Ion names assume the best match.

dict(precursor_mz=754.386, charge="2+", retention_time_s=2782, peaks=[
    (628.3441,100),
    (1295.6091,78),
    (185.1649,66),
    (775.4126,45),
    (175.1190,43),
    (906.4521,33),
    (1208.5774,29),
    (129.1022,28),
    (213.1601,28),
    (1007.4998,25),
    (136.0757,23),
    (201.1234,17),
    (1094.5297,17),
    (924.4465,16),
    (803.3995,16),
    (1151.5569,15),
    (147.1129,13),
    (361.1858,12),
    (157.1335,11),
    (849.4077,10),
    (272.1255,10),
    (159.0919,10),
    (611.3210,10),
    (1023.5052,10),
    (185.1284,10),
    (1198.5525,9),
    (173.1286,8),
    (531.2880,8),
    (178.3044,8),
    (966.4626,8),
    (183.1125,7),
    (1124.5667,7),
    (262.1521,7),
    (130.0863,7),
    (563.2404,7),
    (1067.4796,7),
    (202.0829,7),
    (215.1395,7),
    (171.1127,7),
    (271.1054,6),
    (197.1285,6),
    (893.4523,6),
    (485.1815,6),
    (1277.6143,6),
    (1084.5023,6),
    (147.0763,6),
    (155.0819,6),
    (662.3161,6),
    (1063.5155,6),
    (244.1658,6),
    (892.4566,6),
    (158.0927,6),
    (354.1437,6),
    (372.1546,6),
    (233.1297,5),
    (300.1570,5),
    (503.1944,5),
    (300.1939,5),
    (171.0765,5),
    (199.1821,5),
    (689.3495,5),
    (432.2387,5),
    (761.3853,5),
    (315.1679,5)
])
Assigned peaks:
m/z 155.0819: int PG
m/z 157.1335: int IA-CO
m/z 158.0927: y1-NH3
m/z 171.1127: int GI
m/z 173.1286: int LS-CO
m/z 175.1190: y1
m/z 183.1125: int LS-H2O
m/z 185.1284: int IA
m/z 185.1649: a2
m/z 201.1234: int LS
m/z 202.0829: int SGG
m/z 213.1601: b2
m/z 300.1570: int IAD
m/z 300.1939: b3
m/z 315.1679: int LSGG
m/z 361.1858: y3
m/z 531.2880: y5
m/z 611.3210: y6-NH3
m/z 628.3441: y6
m/z 775.4126: y7
m/z 906.4521: y8
m/z 1007.4998: y9
m/z 1094.5297: y10
m/z 1151.5569: y11
m/z 1208.5774: y12
m/z 1295.6091: y13
Top candidate: VLSGGSTMFPGIADR (prob. 99%)
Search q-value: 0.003
Precursor neutral mass: 1506.757 Da
Peptide ends: one end was not made by the enzyme

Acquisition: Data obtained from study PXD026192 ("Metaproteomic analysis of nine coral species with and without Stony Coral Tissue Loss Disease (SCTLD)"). Experimental condition: organism: Pseudodiploria clivosa; material: coral nubbin (tissue with skeleton). The protein sample was treated with trypsin for digestion. Instrument for these spectra: Orbitrap Fusion Lumos.